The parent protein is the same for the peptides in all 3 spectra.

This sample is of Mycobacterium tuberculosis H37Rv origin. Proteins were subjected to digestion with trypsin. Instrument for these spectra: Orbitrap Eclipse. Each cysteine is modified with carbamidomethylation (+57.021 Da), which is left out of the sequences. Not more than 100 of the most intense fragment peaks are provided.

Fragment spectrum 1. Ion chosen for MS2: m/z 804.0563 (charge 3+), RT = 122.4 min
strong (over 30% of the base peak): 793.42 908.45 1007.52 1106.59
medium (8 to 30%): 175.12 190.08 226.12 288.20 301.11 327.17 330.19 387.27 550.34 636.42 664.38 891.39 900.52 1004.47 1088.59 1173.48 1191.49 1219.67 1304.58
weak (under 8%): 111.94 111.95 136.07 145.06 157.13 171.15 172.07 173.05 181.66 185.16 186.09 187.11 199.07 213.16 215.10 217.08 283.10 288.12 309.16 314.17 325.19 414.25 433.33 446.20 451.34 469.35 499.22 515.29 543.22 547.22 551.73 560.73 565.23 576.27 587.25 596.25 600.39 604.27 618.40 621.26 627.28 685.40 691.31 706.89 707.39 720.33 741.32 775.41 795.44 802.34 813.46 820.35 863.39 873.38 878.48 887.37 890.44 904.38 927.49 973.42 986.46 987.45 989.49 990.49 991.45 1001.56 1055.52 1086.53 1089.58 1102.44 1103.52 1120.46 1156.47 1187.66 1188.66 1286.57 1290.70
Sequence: DGQPTQGGYSEAIVVDENYVLR (almost certain)
Assignments: 136.07: imm. Y; 145.06: a2+; 173.05: b2+; 175.12: y1+; 185.16: internal IV-CO; 186.09: internal GQ; 187.11: internal VD-CO; 199.07: internal SE-H2O; 213.16: internal IV; 215.10: internal VD; 217.08: internal SE; 226.12: internal QP; 283.10: b3-H2O+; 288.12: internal SEA; 288.20: y2+; 301.11: b3+; 309.16: internal QPT-H2O; 314.17: internal EAI; 327.17: internal QPT; 387.27: y3+; 499.22: b5+; 550.34: y4+; 627.28: b6+; 664.38: y5+; 741.32: b8+; 775.41: y6-H2O+; 793.42: y6+; 890.44: y7-H2O+; 904.38: b9+; 908.45: y7+; 990.49: y8-NH3+; 1007.52: y8+; 1055.52: y19++; 1102.44: b11-H2O+; 1106.59: y9+; 1120.46: b11+; 1173.48: b12-H2O+; 1191.49: b12+; 1219.67: y10+; 1286.57: b13-H2O+; 1290.70: y11+; 1304.58: b13+

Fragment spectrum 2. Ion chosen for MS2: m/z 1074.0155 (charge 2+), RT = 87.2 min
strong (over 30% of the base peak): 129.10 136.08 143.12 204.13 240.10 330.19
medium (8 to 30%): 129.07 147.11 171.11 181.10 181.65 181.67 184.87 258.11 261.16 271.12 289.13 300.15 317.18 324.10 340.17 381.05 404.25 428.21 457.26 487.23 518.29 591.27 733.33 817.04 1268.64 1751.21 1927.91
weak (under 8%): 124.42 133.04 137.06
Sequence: GIEQYCKPGANFTYNSIGK (almost certain)
Assignments: 129.10: y1-H2O+; 133.04: imm. C(cam); 136.08: imm. Y; 143.12: a2+; 147.11: y1+; 171.11: b2+; 204.13: y2+; 300.15: b3+; 404.25: y4+; 428.21: b4+; 487.23: internal PGANF; 518.29: y5+; 591.27: b5+; 1268.64: y12+

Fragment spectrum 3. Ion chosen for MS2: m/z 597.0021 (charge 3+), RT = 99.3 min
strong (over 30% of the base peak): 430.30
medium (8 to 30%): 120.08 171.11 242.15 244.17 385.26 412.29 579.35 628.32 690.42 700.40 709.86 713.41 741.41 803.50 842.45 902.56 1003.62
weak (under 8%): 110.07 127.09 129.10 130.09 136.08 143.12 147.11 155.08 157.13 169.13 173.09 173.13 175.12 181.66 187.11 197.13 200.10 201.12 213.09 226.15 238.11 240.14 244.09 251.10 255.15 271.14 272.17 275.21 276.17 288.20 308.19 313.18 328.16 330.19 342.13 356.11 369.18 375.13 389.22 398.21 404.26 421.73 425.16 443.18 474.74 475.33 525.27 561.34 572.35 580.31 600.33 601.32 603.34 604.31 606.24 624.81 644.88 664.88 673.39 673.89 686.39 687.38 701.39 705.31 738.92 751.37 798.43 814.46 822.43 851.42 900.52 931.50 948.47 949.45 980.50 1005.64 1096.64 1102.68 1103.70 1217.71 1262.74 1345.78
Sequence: LGAAMGADVTVLSQSLKK (almost certain)
Assignments: 129.10: y1-H2O+; 130.09: y1-NH3+; 143.12: a2+; 147.11: y1+; 171.11: b2+; 200.10: internal GAA; 242.15: b3+; 244.09: internal GAD; 275.21: y2+; 313.18: b4+; 375.13: internal MGAD; 475.33: y4+; 644.88: y12++; 664.88: y13-NH3++; 673.39: y13++; 690.42: y6+; 738.92: y14++; 803.50: y7+; 902.56: y8+; 1003.62: y9+; 1102.68: y10+; 1217.71: y11+; 1345.78: y13+

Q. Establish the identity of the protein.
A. NADP-dependent alcohol dehydrogenase C (adhC, P9WQC5).

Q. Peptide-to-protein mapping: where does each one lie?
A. GIEQYCKPGANFTYNSIGK (103-121), DGQPTQGGYSEAIVVDENYVLR (122-143), LGAAMGADVTVLSQSLKK (193-210).

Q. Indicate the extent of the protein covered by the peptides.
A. Sequence coverage is 17% (59 of 346 residues).